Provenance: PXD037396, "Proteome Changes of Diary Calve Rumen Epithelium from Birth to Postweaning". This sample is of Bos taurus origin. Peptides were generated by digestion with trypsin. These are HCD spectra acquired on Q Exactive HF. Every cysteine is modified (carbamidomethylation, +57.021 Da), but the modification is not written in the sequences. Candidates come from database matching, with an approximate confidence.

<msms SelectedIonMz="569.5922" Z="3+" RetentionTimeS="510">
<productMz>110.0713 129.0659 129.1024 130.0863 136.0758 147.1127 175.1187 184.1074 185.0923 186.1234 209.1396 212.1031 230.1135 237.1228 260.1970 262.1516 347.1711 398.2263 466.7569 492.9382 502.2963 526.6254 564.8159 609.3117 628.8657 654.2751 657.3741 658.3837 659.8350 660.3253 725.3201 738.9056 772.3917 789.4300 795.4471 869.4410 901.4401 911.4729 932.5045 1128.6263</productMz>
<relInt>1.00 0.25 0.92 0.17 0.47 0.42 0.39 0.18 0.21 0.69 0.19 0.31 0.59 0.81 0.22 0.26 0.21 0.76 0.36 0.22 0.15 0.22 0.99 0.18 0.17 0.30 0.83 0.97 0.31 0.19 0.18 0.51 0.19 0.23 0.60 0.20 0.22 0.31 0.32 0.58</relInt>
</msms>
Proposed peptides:
1) LHDEKEETAGGYDSR	90%
Chemical formula: C70H107N21O29
Theoretical neutral mass: 1705.7544 Da
Precursor mass error: +0.2 ppm
Explained intensity: 16%
Bonds covered: 4 of 14
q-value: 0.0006
From protein: Diaphanous related formin 1 (DIAPH1, A0ABI0NVG4)
Residues: 198-212
Observed mass: 1705.755 Da
Ion assignments: 110.07 imm H; 136.08 imm Y; 175.12 y1; 654.28 y6; 262.15 y2; 725.32 y7
Apparently also in the isolation window: GATYGKPVHHGVNQLK [z=3] - 129.07 b2; 147.11 y1; 230.11 b3; 260.20 y2; 502.30 y4; 658.38 y6; 795.45 y7; 911.47 b9; 932.50 y8; 1128.63 y10